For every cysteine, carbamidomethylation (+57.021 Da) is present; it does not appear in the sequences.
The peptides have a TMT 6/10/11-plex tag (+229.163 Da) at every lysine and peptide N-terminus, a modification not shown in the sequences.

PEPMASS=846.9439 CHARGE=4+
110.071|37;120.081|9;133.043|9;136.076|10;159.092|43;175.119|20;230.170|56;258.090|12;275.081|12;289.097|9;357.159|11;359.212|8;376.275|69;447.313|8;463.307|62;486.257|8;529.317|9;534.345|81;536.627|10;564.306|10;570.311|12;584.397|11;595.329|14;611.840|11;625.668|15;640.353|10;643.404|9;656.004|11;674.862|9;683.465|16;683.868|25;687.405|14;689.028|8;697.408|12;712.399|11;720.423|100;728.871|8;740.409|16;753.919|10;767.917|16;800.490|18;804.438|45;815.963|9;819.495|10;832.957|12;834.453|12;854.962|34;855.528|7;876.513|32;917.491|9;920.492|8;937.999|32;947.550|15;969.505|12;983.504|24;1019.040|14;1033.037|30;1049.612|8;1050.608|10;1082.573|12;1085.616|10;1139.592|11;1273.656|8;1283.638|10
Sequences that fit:
- RVAAVETEHGSIQTPCVVNCAGVWASK (99%)
Modifications: only the fixed ones; Formula: C140[13C]8H240N40[15N]2O44S2; Calculated monoisotopic mass: 3383.7484 Da; Bond coverage: 19 of 26; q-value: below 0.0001; Source protein: Sarcosine dehydrogenase, mitochondrial (Sardh, Q99LB7); Residues: 252-278; Measured neutral mass: 3383.746 Da; Order taken from the database: R1-E6, T7-E8, P15-C16
Annotation:
110.071|37 <Imm-H>;120.081|9 <?>;133.043|9 <Imm-C(cam)>;136.076|10 <?>;159.092|43 <Imm-W>;175.119|20 <?>;230.170|56 <intact tag>;258.090|12 <int(PC)>;275.081|12 <int(NC)>;289.097|9 <int(CAG)>;357.159|11 <int(PCV)>;359.212|8 <?>;376.275|69 <y1>;447.313|8 <?>;463.307|62 <y2>;486.257|8 <?>;529.317|9 <?>;534.345|81 <y3>;536.627|10 <b13^3>;564.306|10 <?>;570.311|12 <b14^3>;584.397|11 <?>;595.329|14 <?>;611.840|11 <b9^2>;625.668|15 <?>;640.353|10 <b10^2>;643.404|9 <?>;656.004|11 <b16^3>;674.862|9 <b11-H2O^2>;683.465|16 <?>;683.868|25 <b11^2>;687.405|14 <?>;689.028|8 <b17^3>;697.408|12 <?>;712.399|11 <?>;720.423|100 <y4>;728.871|8 <?>;740.409|16 <b12^2>;753.919|10 <?>;767.917|16 <?>;800.490|18 <?>;804.438|45 <b13^2>;815.963|9 <?>;819.495|10 <y5>;832.957|12 <?>;834.453|12 <?>;854.962|34 <b14^2>;855.528|7 <b6>;876.513|32 <y6>;917.491|9 <?>;920.492|8 <?>;937.999|32 <?>;947.550|15 <y7>;969.505|12 <?>;983.504|24 <b16^2>;1019.040|14 <?>;1033.037|30 <b17^2>;1049.612|8 <?>;1050.608|10 <?>;1082.573|12 <b18^2>;1085.616|10 <b8>;1139.592|11 <b19^2>;1273.656|8 <?>;1283.638|10 <b22^2>

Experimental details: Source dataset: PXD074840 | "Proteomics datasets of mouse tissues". Source species: Mus musculus. Experimental condition: strain: C57BL/6N; sex: male and female mixed in TMT set. The protein sample was treated with trypsin for digestion. Instrument: Orbitrap Exploris 240, HCD.